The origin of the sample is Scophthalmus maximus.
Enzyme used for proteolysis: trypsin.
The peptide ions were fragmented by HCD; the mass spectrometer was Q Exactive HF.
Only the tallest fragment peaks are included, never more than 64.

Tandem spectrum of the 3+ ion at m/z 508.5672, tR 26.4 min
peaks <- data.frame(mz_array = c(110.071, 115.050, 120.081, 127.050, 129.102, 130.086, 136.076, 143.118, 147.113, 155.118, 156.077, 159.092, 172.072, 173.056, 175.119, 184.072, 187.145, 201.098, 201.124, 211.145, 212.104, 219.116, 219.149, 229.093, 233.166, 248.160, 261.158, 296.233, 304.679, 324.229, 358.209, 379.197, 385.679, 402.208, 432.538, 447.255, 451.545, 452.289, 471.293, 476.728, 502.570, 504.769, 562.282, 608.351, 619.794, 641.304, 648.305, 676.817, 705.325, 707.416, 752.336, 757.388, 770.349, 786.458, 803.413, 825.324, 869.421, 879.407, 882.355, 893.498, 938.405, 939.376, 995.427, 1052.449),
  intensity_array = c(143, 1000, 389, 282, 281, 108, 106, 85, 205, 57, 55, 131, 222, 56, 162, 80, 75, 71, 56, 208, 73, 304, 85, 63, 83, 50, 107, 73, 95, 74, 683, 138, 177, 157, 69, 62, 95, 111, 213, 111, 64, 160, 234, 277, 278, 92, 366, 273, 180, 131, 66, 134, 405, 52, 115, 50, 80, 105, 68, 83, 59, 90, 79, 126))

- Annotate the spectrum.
  y1	147.113
y2	261.158
y3	358.209
y4	471.293
y5	608.351
y5^2	304.679
y6	707.416
y7	893.498
y7^2	447.255
y8^2	504.769
y9^2	562.282
y10^2	619.794
y11^2	648.305
y12^2	676.817
y12^3	451.545
y13^2	705.325
b2	115.050
b3	172.072
b4	229.093
y1-18	129.102
y1-17	130.086
a4	201.098
prec-18^3	502.570
internal GD	173.056
internal LP	211.145
internal PN	212.104
immonium H	110.071
immonium W	159.092

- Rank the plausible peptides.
  1. GGGGGDDDWVHLPNK (99%)